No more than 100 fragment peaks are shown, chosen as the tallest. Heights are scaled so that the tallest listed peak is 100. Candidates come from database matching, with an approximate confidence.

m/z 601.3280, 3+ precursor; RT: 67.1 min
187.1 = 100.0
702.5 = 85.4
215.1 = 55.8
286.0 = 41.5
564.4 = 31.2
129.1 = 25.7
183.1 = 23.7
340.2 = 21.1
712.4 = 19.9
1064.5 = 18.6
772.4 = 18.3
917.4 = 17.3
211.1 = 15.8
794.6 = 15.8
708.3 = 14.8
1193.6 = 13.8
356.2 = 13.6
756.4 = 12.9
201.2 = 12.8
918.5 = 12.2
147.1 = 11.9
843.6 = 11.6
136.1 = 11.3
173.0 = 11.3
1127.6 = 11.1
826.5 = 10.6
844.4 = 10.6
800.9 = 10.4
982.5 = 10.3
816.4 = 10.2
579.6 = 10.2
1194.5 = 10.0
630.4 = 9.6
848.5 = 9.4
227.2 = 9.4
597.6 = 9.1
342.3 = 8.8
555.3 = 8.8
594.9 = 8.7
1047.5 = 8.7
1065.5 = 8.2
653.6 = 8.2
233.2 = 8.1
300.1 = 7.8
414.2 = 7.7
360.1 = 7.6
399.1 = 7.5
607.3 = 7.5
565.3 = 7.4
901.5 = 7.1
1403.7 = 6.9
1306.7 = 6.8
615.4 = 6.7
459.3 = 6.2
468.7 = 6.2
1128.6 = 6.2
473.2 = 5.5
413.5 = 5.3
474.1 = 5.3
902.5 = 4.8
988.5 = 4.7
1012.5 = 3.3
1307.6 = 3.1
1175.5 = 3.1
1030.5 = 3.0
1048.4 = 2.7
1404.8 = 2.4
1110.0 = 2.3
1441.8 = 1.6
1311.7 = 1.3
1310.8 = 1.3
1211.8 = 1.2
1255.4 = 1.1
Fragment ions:
* 147.1 = y1
* 630.4 = y6
* 816.4 = y8
* 917.4 = y9
* 459.3 = y9^2
* 1064.5 = y10
* 1193.6 = y11
* 597.6 = y11^2
* 1306.7 = y12
* 1403.7 = y13
* 702.5 = y13^2
* 468.7 = y13^3
* 794.6 = y15^2
* 215.1 = b2
* 286.0 = b3
* 399.1 = b4
* 129.1 = y1-H2O
* 1047.5 = y10-NH3
* 1175.5 = y11-H2O
* 187.1 = a2
* 918.5 = y9 isotope
* 1048.4 = y10-NH3 isotope
* 1065.5 = y10 isotope
* 1194.5 = y11 isotope
* 1307.6 = y12 isotope
* 1404.8 = y13 isotope
First choice: DVALPLEFTDAAANKVK, 0.99
Monoisotopic mass: 1800.9622 Da
Precursor error: +0.0 ppm
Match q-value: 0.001
Neutral mass: 1800.962 Da
Termini: one end was not made by the enzyme

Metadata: The proteins underwent trypsin digestion. Mass spectrometer: Orbitrap Fusion. Fragmentation method: HCD. Fragment masses are of low resolution, good to about 0.5 m/z.